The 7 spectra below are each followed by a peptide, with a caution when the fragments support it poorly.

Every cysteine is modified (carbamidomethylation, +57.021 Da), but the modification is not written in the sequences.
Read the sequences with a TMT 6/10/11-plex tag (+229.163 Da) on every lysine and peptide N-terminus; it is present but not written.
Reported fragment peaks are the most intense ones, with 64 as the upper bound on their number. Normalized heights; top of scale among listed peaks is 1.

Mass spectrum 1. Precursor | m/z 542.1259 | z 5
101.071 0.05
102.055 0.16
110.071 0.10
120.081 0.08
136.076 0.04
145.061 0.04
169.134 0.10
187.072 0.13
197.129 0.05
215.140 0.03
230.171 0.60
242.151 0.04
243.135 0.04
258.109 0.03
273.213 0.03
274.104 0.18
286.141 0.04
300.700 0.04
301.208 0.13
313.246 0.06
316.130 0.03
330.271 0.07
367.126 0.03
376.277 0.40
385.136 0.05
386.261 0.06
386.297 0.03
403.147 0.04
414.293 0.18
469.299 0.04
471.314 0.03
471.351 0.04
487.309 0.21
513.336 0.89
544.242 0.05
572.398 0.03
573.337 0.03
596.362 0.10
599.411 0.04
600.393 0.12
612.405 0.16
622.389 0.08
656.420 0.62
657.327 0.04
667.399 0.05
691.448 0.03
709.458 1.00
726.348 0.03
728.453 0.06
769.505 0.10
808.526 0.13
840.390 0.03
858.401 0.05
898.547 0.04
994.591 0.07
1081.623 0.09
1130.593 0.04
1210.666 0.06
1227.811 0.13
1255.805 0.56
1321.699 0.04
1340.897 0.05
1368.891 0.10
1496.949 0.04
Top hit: AIELLEKLQESGEVPVHK, probability 99%
Chemical formula: C114[13C]12H211N26[15N]3O35; Backbone bonds with an ion: 15 of 17; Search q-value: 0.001; Organism: Homo sapiens
Identified fragments:
101.07	imm. Q
102.06	imm. E
110.07	imm. H
145.06	internal SG
169.13	internal VP-CO
187.07	internal GE
197.13	internal VP
215.14	internal IE-CO
230.17	intact tag
242.15	internal LQ
243.14	internal IE
258.11	internal QE
273.21	a1
274.10	internal ESG
286.14	internal GEV
301.21	b1
376.28	y1
386.30	a2
403.15	internal ESGE
414.29	b2
469.30	internal EK-H2O
471.35	internal KL
487.31	internal EK
513.34	y2
599.41	internal KLQ
600.39	internal LEK
612.41	y3
656.42	b4
691.45	y4-H2O
709.46	y4
728.45	internal EKLQ
769.51	b5
808.53	y5
898.55	b6
994.59	y7
1081.62	y8
1210.67	y9
1227.81	a7
1255.81	b7
1321.70	y10-NH3
1340.90	a8
1368.89	b8
1496.95	b9

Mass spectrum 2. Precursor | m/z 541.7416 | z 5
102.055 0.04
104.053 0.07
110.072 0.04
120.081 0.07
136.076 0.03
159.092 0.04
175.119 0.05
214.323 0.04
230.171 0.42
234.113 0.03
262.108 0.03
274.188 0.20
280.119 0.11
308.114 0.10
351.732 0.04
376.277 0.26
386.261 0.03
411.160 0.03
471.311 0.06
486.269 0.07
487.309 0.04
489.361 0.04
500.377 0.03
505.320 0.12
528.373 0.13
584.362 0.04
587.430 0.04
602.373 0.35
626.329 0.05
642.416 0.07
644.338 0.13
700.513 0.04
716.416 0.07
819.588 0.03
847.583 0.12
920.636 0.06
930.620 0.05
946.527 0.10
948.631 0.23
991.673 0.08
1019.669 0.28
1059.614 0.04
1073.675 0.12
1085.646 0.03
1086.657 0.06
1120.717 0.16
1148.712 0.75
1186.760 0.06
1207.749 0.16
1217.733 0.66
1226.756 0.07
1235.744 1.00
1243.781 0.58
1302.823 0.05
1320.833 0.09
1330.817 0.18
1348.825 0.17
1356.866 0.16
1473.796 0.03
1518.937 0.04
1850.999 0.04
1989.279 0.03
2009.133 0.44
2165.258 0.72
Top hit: KLFTAESLIGLKNPEK, probability 99%
Chemical formula: C114[13C]16H218N24[15N]4O32; Backbone bonds with an ion: 15 of 15; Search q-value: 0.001; Organism: Homo sapiens
Identified fragments:
102.06	imm. E
120.08	imm. F
230.17	intact tag
376.28	y1
487.31	y2-H2O
505.32	y2
528.37	internal GLK
584.36	y3-H2O
587.43	b1
602.37	y3
642.42	internal GLKN
700.51	b2
716.42	y4
819.59	a3
847.58	b3
920.64	a4
930.62	b4-H2O
948.63	b4
991.67	a5
1019.67	b5
1073.68	y5
1120.72	a6
1148.71	b6
1186.76	y6
1207.75	a7
1217.73	b7-H2O
1226.76	y7-NH3
1235.74	b7
1243.78	y7
1320.83	a8
1330.82	b8-H2O
1348.83	b8
1356.87	y8
1518.94	b10
1989.28	b12

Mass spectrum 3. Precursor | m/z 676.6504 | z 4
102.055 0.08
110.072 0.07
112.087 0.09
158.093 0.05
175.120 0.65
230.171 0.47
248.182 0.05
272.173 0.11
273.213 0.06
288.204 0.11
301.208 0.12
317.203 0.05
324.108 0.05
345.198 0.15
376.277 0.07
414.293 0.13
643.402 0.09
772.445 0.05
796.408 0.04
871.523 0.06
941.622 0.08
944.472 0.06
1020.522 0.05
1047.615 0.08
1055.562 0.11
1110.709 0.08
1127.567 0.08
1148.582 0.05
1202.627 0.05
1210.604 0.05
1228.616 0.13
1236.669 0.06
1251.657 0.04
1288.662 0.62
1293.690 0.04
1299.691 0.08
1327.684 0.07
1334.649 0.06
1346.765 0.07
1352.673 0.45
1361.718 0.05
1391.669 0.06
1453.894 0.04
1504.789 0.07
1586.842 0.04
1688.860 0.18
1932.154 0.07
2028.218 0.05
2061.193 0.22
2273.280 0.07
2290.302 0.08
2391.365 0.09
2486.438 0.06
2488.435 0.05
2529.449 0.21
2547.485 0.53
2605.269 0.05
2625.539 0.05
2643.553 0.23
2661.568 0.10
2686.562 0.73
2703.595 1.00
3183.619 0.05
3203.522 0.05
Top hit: ALPQNKPRPLTQEEIAQRR, probability 90%
Chemical formula: C112[13C]8H205N35[15N]2O33; Backbone bonds with an ion: 6 of 18; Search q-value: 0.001; Organism: Homo sapiens
Identified fragments:
102.06	imm. E
112.09	imm. R-NH3
158.09	y1-NH3
175.12	y1
230.17	intact tag
273.21	a1
301.21	b1
414.29	b2
643.40	y5
772.45	y6
1110.71	b6
1932.15	b13
2061.19	b14
2273.28	y17-NH3
2290.30	y17
2703.60	precursor

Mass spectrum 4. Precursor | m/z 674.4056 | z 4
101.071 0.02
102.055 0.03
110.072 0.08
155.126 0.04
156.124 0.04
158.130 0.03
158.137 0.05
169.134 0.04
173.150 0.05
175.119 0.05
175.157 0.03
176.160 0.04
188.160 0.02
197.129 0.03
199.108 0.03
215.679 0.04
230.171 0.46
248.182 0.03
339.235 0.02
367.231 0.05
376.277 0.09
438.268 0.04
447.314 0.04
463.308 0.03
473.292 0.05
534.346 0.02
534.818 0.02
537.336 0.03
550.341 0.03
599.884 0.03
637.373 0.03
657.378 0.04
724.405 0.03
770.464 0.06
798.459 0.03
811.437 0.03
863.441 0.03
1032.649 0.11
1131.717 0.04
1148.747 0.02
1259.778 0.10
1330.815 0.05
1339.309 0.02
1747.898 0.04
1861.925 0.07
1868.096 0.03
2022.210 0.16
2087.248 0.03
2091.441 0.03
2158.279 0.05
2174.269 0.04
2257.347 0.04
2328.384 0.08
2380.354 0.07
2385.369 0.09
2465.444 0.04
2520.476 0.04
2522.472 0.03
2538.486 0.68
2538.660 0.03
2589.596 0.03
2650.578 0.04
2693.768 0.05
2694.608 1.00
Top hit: HAVSEGTKAVTKYTSAK, probability 90%
Chemical formula: C109[13C]16H208N26[15N]4O34; Backbone bonds with an ion: 7 of 16; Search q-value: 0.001
Identified fragments:
102.06	imm. E
110.07	imm. H
230.17	intact tag
339.24	a1
367.23	b1
376.28	y1
438.27	b2
447.31	y2
534.35	y3
537.34	b3
798.46	y5
2158.28	y14
2257.35	y15
2328.38	y16
2694.61	precursor

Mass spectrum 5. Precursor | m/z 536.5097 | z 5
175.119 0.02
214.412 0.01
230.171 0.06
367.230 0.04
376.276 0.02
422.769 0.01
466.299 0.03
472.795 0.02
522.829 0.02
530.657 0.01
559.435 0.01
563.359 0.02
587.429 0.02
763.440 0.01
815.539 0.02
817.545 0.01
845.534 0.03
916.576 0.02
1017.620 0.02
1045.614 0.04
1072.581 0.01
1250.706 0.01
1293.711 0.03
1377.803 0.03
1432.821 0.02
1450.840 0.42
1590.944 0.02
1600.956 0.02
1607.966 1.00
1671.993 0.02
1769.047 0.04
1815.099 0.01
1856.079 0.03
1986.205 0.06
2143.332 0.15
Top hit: HVLEDSPAGKNGTLKPGDR, probability 90%
Chemical formula: C108[13C]12H199N30[15N]3O35; Backbone bonds with an ion: 7 of 18; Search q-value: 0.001; Organism: Homo sapiens
Identified fragments:
175.12	y1
230.17	intact tag
367.23	b1
466.30	b2
1600.96	y11
1671.99	y12
1769.05	y13
1856.08	y14

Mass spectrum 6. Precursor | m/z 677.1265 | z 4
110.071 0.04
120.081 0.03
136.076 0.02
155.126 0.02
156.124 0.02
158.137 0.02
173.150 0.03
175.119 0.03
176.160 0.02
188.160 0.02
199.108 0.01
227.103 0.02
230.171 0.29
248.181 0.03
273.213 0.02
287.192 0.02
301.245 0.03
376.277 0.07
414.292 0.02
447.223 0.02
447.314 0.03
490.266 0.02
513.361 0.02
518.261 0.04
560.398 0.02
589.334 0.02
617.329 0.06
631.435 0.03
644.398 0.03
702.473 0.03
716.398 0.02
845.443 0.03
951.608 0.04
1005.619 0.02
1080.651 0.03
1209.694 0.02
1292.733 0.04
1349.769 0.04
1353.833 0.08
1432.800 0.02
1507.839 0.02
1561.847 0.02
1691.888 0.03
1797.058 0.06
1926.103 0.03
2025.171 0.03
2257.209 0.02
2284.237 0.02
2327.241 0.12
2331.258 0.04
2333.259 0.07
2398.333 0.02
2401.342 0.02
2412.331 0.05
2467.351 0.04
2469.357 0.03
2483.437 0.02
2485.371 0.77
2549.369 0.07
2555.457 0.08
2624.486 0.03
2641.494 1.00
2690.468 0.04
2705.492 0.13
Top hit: GCAVVEFKM[Oxidation]EESMKK, probability 90%
Chemical formula: C107[13C]16H205N23[15N]4O33S3; Backbone bonds with an ion: 11 of 14; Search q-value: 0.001; Organism: Homo sapiens
Identified fragments:
120.08	imm. F
230.17	intact tag
287.19	b1
376.28	y1
447.22	b2
490.27	a3
518.26	b3
589.33	a4
617.33	b4
716.40	b5
845.44	b6
951.61	y4
1080.65	y5
1209.69	y6
1292.73	y7-CH4SO
1349.77	b8
1432.80	b9-CH4SO
1561.85	b10-CH4SO
1797.06	y9-CH4SO
1926.10	y10-CH4SO
2025.17	y11-CH4SO
2705.49	precursor

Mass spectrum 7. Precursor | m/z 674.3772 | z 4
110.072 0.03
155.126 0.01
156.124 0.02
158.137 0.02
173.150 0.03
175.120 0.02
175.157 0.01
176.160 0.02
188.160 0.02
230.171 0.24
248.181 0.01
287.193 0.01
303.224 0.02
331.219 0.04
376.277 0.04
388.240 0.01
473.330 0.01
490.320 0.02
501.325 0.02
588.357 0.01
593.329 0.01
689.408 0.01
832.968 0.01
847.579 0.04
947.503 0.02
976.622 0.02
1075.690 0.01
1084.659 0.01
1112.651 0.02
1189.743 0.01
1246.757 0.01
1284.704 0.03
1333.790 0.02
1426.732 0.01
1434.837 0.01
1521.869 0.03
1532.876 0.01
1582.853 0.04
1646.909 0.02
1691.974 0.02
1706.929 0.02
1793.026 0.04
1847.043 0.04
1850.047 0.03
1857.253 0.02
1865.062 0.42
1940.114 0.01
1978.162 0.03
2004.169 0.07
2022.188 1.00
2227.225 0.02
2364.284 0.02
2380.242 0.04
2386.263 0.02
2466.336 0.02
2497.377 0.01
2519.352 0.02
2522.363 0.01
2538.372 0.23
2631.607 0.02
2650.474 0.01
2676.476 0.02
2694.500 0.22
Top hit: THTGEKPFECVKCGK, probability 45%; alternatively THTGEKPFVCKECGK, probability 30%
Different peptides fit this precursor.
Identified fragments, taking the likeliest candidate:
110.07	imm. H
230.17	intact tag
303.22	a1
331.22	b1
376.28	y1
593.33	y3
1084.66	a6
1112.65	b6
1582.85	y9
1940.11	y10
2227.23	y13
2364.28	y14
2694.50	precursor

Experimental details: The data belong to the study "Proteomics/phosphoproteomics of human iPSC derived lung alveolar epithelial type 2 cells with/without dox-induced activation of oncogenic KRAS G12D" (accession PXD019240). The biological material was derived from Homo sapiens. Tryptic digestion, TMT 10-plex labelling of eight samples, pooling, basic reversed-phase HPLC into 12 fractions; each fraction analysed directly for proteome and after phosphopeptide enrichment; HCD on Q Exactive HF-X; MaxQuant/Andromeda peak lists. The digestion used trypsin. For these measurements the instrument was Q Exactive HF-X. The software merged each recognised isotope cluster into one peak at charge 1.